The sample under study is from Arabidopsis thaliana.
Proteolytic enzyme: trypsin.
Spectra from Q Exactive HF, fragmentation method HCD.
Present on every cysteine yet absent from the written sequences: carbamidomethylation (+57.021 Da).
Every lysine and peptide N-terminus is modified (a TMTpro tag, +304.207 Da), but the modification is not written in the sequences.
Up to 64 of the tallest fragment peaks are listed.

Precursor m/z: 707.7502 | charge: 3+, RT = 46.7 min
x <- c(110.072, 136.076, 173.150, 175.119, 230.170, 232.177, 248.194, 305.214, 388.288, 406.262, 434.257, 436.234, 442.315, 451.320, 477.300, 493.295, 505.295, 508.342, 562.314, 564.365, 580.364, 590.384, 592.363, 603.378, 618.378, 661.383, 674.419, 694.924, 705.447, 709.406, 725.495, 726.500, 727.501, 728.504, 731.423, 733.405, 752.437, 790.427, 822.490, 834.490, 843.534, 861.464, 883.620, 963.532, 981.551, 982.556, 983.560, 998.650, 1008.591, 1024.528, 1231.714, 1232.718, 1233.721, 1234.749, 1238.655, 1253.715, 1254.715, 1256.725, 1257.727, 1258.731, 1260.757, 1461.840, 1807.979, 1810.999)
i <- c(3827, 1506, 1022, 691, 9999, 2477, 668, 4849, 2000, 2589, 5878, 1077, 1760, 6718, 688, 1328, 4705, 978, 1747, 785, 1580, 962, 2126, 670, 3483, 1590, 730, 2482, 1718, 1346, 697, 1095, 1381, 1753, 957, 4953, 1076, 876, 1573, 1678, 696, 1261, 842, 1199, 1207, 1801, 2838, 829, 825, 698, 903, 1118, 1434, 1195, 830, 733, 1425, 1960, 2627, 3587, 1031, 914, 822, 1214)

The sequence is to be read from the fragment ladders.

The precursor at m/z 707.7502 with charge 3+ has a neutral mass of 2120.229 Da.

y series (read from the C-terminus; start 19.018, water plus a proton):
y1 451.320: +432.302 = K(+304.21)
y2 883.620: +432.300 = K(+304.21)
y3 998.650: +115.030 = D
Spacing between the final y ion and MH+: 1122.59 = a gap (residues unknown)

b ladder as read from the N-terminus, with a proton (1.007) as the base:
b1 434.257: +433.250 = E with the terminal +304.21
b2 505.295: +71.038 = A
b3 618.378: +113.083 = L/I
b4 733.405: +115.027 = D
b5 790.427: +57.022 = G
b6 861.464: +71.037 = A
b7 1024.528: +163.064 = Y

From b 1024.528, y 998.650 and the neutral mass: 99.07 = V

We match the spectrum to EAIDGAYVDKK, calculated mass 2120.230 Da. Caveat: nothing in these steps tells L from I.

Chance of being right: 99%
What each peak is: {"451.32": "y1 +K", "883.62": "y2 +K", "442.32": "y2 2+", "998.65": "y3 +D", "694.92": "y7 2+", "752.44": "y8 2+ +D", "434.26": "b1 +E", "505.30": "b2 +A", "618.38": "b3 +I", "733.41": "b4 +D", "790.43": "b5 +G", "861.46": "b6 +A", "1024.53": "b7 +Y", "406.26": "a1", "477.30": "a2", "590.38": "a3", "136.08": "immonium Y", "305.21": "cleaved tag"}
Another precursor seems to contribute: TSVLEEK/2 at m/z 707.43, with b2 493.30, y2 580.36, b3 592.36, b4 705.45, y3 709.41, y4 822.49, b5 834.49, b6 963.53, y6 1008.59